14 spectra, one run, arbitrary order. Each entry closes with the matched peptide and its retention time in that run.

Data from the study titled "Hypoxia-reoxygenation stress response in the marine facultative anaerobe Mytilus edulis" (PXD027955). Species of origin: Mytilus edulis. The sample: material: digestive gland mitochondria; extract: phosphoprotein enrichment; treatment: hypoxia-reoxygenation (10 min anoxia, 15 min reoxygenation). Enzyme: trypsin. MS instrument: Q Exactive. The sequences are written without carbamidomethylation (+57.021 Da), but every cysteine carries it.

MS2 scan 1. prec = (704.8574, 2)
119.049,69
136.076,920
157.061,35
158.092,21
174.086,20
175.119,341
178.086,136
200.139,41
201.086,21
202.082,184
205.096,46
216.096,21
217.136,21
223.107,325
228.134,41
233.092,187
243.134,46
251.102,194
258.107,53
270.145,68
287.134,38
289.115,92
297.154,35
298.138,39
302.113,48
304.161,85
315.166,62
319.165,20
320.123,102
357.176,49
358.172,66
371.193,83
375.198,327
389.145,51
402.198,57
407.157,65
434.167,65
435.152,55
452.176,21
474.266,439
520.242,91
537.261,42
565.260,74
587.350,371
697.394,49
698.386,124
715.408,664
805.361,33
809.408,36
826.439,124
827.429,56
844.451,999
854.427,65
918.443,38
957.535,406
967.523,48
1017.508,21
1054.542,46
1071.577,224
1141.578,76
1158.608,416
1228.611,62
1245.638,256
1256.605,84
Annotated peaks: [(175.119, "y1"), (304.161, "y2"), (375.198, "y3"), (474.266, "y4"), (587.350, "y5"), (715.408, "y6"), (844.451, "y7"), (957.535, "y8"), (1071.577, "y9"), (1158.608, "y10"), (1245.638, "y11"), (251.102, "b2"), (452.176, "b4"), (565.260, "b5"), (158.092, "y1-NH3"), (287.134, "y2-NH3"), (358.172, "y3-NH3"), (697.394, "y6-H2O"), (698.386, "y6-NH3"), (826.439, "y7-H2O"), (827.429, "y7-NH3"), (1054.542, "y9-NH3"), (1141.578, "y10-NH3"), (1228.611, "y11-NH3"), (233.092, "b2-H2O"), (320.123, "b3-H2O"), (434.167, "b4-H2O"), (435.152, "b4-NH3"), (223.107, "a2"), (174.086, "internal SN-CO"), (200.139, "internal NL-CO"), (201.086, "internal AE"), (202.082, "internal SN"), (228.134, "internal NL"), (243.134, "internal LE"), (258.107, "internal EQ"), (289.115, "internal SSN"), (297.154, "internal SNL-H2O"), (315.166, "internal SNL"), (357.176, "internal NLE"), (371.193, "internal LEQ"), (402.198, "internal SSNL"), (136.076, "imm Y")]
Suggested sequence: YSSNLEQIVAER [firm, 99%]
RT: 78.6 min

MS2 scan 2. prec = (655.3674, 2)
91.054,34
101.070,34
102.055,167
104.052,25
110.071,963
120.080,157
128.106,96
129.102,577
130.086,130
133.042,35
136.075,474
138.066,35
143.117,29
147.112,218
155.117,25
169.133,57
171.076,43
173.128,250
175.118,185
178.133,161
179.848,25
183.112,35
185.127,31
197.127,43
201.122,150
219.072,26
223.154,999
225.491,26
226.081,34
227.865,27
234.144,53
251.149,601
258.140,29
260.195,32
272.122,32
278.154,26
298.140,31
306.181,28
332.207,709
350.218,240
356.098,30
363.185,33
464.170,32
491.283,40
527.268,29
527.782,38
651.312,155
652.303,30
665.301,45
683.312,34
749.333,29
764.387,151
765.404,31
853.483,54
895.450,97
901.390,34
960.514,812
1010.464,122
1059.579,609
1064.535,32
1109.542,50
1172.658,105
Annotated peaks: [(147.112, "y1"), (260.195, "y2"), (491.283, "y5"), (651.312, "y6"), (764.387, "y7"), (960.514, "y9"), (1059.579, "y10"), (1172.658, "y11"), (251.149, "b2"), (350.218, "b3"), (129.102, "y1-H2O"), (130.086, "y1-NH3"), (332.207, "b3-H2O"), (223.154, "a2"), (169.133, "internal VP-CO"), (173.128, "internal SL-CO"), (183.112, "internal SL-H2O"), (197.127, "internal VP"), (201.122, "internal SL"), (110.071, "imm H"), (133.042, "imm C(cam)")]
Suggested sequence: HIVPVLCGSSLK [firm, 99%]
RT: 61.2 min

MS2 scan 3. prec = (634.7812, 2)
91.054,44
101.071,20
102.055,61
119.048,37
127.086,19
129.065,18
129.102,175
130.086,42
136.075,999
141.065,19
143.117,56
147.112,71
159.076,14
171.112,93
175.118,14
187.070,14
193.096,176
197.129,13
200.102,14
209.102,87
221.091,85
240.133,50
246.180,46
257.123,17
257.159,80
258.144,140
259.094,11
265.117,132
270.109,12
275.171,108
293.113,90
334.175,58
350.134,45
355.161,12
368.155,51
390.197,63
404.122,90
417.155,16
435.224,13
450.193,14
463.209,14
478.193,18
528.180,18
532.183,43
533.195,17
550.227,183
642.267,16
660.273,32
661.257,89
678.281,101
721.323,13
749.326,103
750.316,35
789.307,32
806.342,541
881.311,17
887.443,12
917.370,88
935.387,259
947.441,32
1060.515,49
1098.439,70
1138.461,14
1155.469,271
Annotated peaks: [(147.112, "y1"), (275.171, "y2"), (390.197, "y3"), (550.227, "y4"), (678.281, "y5"), (749.326, "y6"), (806.342, "y7"), (935.387, "y8"), (1098.439, "y9"), (1155.469, "y10"), (171.112, "b2"), (334.175, "b3"), (129.102, "y1-H2O"), (130.086, "y1-NH3"), (257.159, "y2-H2O"), (258.144, "y2-NH3"), (533.195, "y4-NH3"), (660.273, "y5-H2O"), (661.257, "y5-NH3"), (917.370, "y8-H2O"), (143.117, "a2"), (129.065, "internal GA"), (159.076, "internal EG-CO"), (187.070, "internal EG"), (193.096, "internal GY-CO"), (200.102, "internal AQ"), (221.091, "internal GY"), (257.123, "internal GAQ"), (265.117, "internal YE-CO"), (293.113, "internal YE"), (350.134, "internal GYE"), (404.122, "internal QCD"), (417.155, "internal GAQC"), (532.183, "internal QCDQ"), (101.071, "imm Q"), (102.055, "imm E"), (136.075, "imm Y")]
Suggested sequence: IGYEGAQCDQK [firm, 99%]
RT: 32.2 min

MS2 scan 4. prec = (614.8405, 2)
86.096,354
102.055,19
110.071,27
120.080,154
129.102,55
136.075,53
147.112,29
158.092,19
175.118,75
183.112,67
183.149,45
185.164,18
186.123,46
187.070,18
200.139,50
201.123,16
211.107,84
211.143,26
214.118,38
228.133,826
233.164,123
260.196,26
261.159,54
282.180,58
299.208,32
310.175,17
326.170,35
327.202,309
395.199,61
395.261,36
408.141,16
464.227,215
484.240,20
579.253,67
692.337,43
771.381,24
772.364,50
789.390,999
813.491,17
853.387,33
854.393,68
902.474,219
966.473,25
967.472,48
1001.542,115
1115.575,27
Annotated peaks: [(175.118, "y1"), (464.227, "y4"), (579.253, "y5"), (692.337, "y6"), (789.390, "y7"), (395.199, "y7++"), (902.474, "y8"), (1001.542, "y9"), (1115.575, "y10"), (228.133, "b2"), (327.202, "b3"), (158.092, "y1-NH3"), (771.381, "y7-H2O"), (772.364, "y7-NH3"), (211.107, "b2-NH3"), (310.175, "b3-NH3"), (200.139, "a2"), (299.208, "a3"), (183.149, "internal LP-CO"), (186.123, "internal NV-CO"), (211.143, "internal LP"), (214.118, "internal NV"), (326.170, "internal PLD"), (484.240, "internal PLDSA"), (86.096, "imm L/I")]
Suggested sequence: LNVLPLDSAMR [firm, 99%]
RT: 94.1 min

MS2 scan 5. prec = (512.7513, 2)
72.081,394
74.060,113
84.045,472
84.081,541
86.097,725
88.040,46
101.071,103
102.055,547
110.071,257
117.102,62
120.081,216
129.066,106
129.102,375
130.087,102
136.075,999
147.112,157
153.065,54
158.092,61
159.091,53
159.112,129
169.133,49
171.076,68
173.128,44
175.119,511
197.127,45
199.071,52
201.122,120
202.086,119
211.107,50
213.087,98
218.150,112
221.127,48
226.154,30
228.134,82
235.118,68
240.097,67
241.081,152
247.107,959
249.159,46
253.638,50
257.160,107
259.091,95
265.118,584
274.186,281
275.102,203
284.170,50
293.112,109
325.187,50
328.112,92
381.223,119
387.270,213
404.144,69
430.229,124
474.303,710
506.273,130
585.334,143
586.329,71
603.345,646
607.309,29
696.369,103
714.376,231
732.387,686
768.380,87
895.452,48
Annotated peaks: [(175.119, "y1"), (274.186, "y2"), (387.270, "y3"), (474.303, "y4"), (603.345, "y5"), (732.387, "y6"), (895.452, "y7"), (293.112, "b2"), (158.092, "y1-NH3"), (257.160, "y2-NH3"), (585.334, "y5-H2O"), (714.376, "y6-H2O"), (275.102, "b2-H2O"), (404.144, "b3-H2O"), (102.055, "a1"), (265.118, "a2"), (173.128, "internal SL-CO"), (201.122, "internal SL"), (241.081, "internal EE-H2O"), (259.091, "internal EE"), (72.081, "imm V"), (84.045, "imm E-H2O"), (86.097, "imm L/I"), (136.075, "imm Y")]
Suggested sequence: EYEESLVR [firm, 99%]
RT: 52.5 min

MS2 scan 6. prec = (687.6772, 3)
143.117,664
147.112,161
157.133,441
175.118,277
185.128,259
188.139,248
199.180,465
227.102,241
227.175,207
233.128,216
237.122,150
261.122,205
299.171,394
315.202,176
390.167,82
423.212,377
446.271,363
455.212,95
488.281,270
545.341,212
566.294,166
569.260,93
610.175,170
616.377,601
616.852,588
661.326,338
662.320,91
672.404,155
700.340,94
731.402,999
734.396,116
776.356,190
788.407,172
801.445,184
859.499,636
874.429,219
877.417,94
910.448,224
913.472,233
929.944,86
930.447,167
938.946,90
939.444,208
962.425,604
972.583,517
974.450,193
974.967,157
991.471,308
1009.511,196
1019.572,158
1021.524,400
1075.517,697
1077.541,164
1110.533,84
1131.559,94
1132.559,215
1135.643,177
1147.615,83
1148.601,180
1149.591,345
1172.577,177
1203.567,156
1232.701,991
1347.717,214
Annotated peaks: [(175.118, "y1"), (446.271, "y4"), (545.341, "y5"), (616.377, "y6"), (731.402, "y7"), (859.499, "y8"), (972.583, "y9"), (1135.643, "y10"), (1232.701, "y11"), (616.852, "y11++"), (1347.717, "y12"), (788.407, "y14++"), (874.429, "y16++"), (938.946, "y17++"), (185.128, "b2"), (929.944, "y17-H2O++"), (930.447, "y17-NH3++"), (157.133, "a2")]
Suggested sequence: LAEGDNNDPYLKDAVSIAR [firm, 99%]
RT: 84.7 min

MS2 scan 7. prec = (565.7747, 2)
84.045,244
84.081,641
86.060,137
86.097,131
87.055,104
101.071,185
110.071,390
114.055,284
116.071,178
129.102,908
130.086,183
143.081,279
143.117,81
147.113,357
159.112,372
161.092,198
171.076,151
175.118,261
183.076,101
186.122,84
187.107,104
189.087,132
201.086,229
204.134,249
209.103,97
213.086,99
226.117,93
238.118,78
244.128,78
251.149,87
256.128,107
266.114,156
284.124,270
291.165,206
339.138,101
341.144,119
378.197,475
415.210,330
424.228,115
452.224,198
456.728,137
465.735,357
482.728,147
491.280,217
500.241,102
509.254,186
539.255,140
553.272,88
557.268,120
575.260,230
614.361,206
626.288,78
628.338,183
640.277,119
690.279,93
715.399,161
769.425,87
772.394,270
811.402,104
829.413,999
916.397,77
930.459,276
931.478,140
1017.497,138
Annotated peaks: [(147.113, "y1"), (204.134, "y2"), (291.165, "y3"), (378.197, "y4"), (491.280, "y5"), (628.338, "y6"), (772.394, "y8"), (829.413, "y9"), (415.210, "y9++"), (930.459, "y10"), (465.735, "y10++"), (1017.497, "y11"), (509.254, "y11++"), (114.055, "b1"), (201.086, "b2"), (129.102, "y1-H2O"), (130.086, "y1-NH3"), (186.122, "y2-H2O"), (187.107, "y2-NH3"), (811.402, "y9-H2O"), (456.728, "y10-H2O++"), (500.241, "y11-H2O++"), (183.076, "b2-H2O"), (284.124, "b3-H2O"), (341.144, "b4-H2O"), (86.060, "a1"), (161.092, "internal ST-CO"), (171.076, "internal ST-H2O"), (189.087, "internal ST"), (251.149, "internal HL"), (339.138, "internal GGSH"), (84.081, "imm K-NH3"), (86.097, "imm L/I"), (110.071, "imm H")]
Suggested sequence: (ac)-ASTGGSHLSSGK [firm, 99%]
RT: 17.3 min

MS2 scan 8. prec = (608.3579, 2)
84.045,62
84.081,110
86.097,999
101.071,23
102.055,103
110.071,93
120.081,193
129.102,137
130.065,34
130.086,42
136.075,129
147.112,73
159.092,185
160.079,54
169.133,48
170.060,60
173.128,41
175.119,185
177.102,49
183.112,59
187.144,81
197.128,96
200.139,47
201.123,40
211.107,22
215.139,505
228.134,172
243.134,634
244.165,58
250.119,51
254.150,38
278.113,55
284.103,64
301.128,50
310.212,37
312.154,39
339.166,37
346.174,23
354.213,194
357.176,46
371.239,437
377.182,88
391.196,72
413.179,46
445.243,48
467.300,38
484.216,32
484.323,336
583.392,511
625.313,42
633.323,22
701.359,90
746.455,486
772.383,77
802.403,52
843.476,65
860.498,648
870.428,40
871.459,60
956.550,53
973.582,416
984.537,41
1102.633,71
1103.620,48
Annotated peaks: [(175.119, "y1"), (371.239, "y3"), (484.323, "y4"), (583.392, "y5"), (746.455, "y6"), (860.498, "y7"), (973.582, "y8"), (1102.633, "y9"), (243.134, "b2"), (633.323, "b5"), (354.213, "y3-NH3"), (467.300, "y4-NH3"), (843.476, "y7-NH3"), (956.550, "y8-NH3"), (215.139, "a2"), (169.133, "internal PV-CO"), (197.128, "internal PV"), (200.139, "internal IN-CO"), (228.134, "internal IN"), (250.119, "internal NY-CO"), (278.113, "internal NY"), (310.212, "internal VIP"), (339.166, "internal EIN-H2O"), (357.176, "internal EIN"), (377.182, "internal NYV"), (391.196, "internal INY"), (84.045, "imm E-H2O"), (86.097, "imm L/I"), (102.055, "imm E"), (136.075, "imm Y")]
Suggested sequence: LEINYVIPVR [firm, 99%]
RT: 96.8 min

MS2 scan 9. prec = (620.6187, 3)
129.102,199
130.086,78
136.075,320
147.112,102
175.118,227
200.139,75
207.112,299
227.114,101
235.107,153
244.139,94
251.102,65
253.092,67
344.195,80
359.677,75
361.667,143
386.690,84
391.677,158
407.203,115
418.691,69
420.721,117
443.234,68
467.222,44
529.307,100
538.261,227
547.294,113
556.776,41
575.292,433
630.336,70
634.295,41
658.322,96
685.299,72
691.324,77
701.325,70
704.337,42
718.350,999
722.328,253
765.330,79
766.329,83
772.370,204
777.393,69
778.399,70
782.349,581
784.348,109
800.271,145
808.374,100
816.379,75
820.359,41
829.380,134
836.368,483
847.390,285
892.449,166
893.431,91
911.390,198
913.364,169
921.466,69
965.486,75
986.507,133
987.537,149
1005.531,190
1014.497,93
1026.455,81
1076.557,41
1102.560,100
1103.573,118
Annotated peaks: [(175.118, "y1"), (467.222, "y3"), (538.261, "y4"), (685.299, "y5"), (782.349, "y6"), (391.677, "y6++"), (911.390, "y7"), (244.139, "b2"), (407.203, "b3"), (575.292, "b5"), (722.328, "b6"), (361.667, "b6++"), (836.368, "b7"), (418.691, "b7++"), (718.350, "y6-CH4SO"), (765.330, "y6-NH3"), (359.677, "y6-CH4SO++"), (847.390, "y7-CH4SO"), (227.114, "b2-NH3"), (772.370, "b7-CH4SO"), (1014.497, "b9-CH4SO"), (547.294, "a5"), (808.374, "a7"), (136.075, "imm Y")]
Suggested sequence: SRYPAM(ox)NIEPM(ox)AYER [firm, 99%]
RT: 50.5 min

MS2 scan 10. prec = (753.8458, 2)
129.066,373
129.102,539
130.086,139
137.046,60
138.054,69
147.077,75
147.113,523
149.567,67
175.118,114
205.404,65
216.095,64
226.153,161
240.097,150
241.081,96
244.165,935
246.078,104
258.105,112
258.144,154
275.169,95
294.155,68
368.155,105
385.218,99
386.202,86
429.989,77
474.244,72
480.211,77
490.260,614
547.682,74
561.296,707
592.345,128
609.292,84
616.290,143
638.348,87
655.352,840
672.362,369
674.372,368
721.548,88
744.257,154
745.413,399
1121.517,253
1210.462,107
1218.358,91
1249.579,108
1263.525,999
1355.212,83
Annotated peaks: [(147.113, "y1"), (275.169, "y2"), (490.260, "y4"), (561.296, "y5"), (674.372, "y6"), (745.413, "y7"), (1121.517, "y10"), (1249.579, "y11"), (258.105, "b2"), (129.102, "y1-H2O"), (130.086, "y1-NH3"), (258.144, "y2-NH3"), (385.218, "y3-H2O"), (386.202, "y3-NH3"), (616.290, "y11-H2O++"), (240.097, "b2-H2O"), (241.081, "b2-NH3"), (368.155, "b3-H2O"), (744.257, "b6-H2O"), (216.095, "internal SQ")]
Suggested sequence: EQQDNM(ox)ALASQQK [firm, 99%]
RT: 20.4 min

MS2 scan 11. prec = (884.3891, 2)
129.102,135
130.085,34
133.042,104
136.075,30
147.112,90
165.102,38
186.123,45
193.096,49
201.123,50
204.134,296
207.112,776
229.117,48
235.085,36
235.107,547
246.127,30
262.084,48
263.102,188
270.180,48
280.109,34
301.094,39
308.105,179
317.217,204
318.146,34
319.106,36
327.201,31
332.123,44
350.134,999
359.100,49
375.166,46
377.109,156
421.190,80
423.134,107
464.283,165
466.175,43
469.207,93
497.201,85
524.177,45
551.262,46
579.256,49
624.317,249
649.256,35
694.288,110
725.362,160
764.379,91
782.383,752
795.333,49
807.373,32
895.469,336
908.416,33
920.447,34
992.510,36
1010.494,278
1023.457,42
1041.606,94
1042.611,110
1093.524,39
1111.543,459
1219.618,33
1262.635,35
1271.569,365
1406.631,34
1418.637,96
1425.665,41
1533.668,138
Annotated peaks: [(147.112, "y1"), (204.134, "y2"), (317.217, "y3"), (464.283, "y4"), (624.317, "y5"), (725.362, "y6"), (782.383, "y7"), (895.469, "y8"), (1010.494, "y9"), (1111.543, "y10"), (1271.569, "y11"), (1418.637, "y12"), (1533.668, "y13"), (235.107, "b2"), (350.134, "b3"), (497.201, "b4"), (129.102, "y1-H2O"), (130.085, "y1-NH3"), (186.123, "y2-H2O"), (764.379, "y7-H2O"), (1093.524, "y10-H2O"), (332.123, "b3-H2O"), (207.112, "a2"), (469.207, "a4"), (201.123, "internal DI-CO"), (229.117, "internal DI"), (262.084, "internal CT"), (263.102, "internal FD"), (280.109, "internal FC-CO"), (301.094, "internal GTC-H2O"), (308.105, "internal FC"), (319.106, "internal GTC"), (359.100, "internal CTD-H2O"), (377.109, "internal CTD"), (421.190, "internal CFL"), (423.134, "internal DFC"), (466.175, "internal GTCF"), (524.177, "internal DFCT"), (133.042, "imm C(cam)")]
Suggested sequence: SFDFCTDIGTCFLGK [firm, 99%]
RT: 131.9 min

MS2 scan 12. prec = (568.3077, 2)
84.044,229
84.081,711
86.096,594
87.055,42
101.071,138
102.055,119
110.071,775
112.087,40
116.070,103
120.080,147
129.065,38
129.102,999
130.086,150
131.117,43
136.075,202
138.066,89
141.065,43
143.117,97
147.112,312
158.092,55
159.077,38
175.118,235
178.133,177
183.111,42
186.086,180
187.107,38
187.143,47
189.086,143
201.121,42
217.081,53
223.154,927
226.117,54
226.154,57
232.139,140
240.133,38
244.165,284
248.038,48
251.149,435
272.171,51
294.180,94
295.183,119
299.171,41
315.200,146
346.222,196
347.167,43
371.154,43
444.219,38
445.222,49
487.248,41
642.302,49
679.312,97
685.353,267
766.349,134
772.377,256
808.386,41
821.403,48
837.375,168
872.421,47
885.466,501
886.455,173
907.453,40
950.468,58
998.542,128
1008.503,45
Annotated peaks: [(147.112, "y1"), (244.165, "y2"), (315.200, "y3"), (487.248, "y5"), (685.353, "y7"), (772.377, "y8"), (885.466, "y9"), (998.542, "y10"), (251.149, "b2"), (821.403, "b8"), (129.102, "y1-H2O"), (130.086, "y1-NH3"), (226.154, "y2-H2O"), (346.222, "b3-H2O"), (223.154, "a2"), (141.065, "internal TG-H2O"), (159.077, "internal TG"), (183.111, "internal IS-H2O"), (201.121, "internal IS"), (371.154, "internal PTGD"), (84.081, "imm K-NH3"), (86.096, "imm L/I"), (110.071, "imm H")]
Suggested sequence: HIISPTGDAPK [firm, 99%]
RT: 26.5 min

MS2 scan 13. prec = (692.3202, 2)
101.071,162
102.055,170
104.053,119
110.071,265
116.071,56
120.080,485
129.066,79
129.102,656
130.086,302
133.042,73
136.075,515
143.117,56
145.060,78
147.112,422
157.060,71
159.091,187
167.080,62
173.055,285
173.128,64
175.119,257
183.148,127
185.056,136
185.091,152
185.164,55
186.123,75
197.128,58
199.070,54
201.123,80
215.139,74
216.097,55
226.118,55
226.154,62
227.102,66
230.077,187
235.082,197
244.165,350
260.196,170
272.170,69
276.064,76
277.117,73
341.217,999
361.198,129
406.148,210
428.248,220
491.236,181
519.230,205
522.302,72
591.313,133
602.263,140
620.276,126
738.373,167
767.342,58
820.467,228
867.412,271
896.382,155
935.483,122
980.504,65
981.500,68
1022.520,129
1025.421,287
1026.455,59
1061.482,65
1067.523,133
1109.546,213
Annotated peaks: [(147.112, "y1"), (244.165, "y2"), (341.217, "y3"), (428.248, "y4"), (591.313, "y5"), (738.373, "y6"), (867.412, "y7"), (980.504, "y8"), (1067.523, "y9"), (173.055, "b2"), (230.077, "b3"), (129.102, "y1-H2O"), (130.086, "y1-NH3"), (226.154, "y2-H2O"), (1025.421, "b10-H2O"), (145.060, "a2"), (167.080, "internal SP-H2O"), (173.128, "internal SL-CO"), (185.091, "internal SP"), (201.123, "internal SL"), (277.117, "internal EF"), (102.055, "imm E"), (120.080, "imm F"), (136.075, "imm Y"), (981.500, "y8 isotope")]
Suggested sequence: DGGSSLEFYSPPK [good, 90%]
RT: 84.0 min

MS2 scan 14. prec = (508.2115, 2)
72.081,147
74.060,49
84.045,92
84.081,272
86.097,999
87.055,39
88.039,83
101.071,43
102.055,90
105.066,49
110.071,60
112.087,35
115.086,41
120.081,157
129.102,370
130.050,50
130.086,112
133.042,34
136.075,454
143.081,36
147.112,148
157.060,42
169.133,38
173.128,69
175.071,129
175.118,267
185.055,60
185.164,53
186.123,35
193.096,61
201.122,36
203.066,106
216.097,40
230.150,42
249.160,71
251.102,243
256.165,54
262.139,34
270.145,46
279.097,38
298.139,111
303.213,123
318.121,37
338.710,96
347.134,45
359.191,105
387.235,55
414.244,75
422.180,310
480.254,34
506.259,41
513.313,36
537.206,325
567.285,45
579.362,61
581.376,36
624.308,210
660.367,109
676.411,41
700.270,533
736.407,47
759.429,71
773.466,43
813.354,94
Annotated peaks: [(175.118, "y1"), (422.180, "y3"), (537.206, "y4"), (700.270, "y5"), (813.354, "y6"), (203.066, "b2"), (318.121, "y2-NH3"), (185.055, "b2-H2O"), (298.139, "b3-H2O"), (88.039, "a1"), (175.071, "a2"), (173.128, "internal SL-CO"), (201.122, "internal SL"), (251.102, "internal YD-CO"), (279.097, "internal YD"), (86.097, "imm L/I"), (112.087, "imm R-NH3"), (133.042, "imm C(cam)"), (136.075, "imm Y")]
Suggested sequence: DSLYDSCR [firm, 99%]
RT: 43.0 min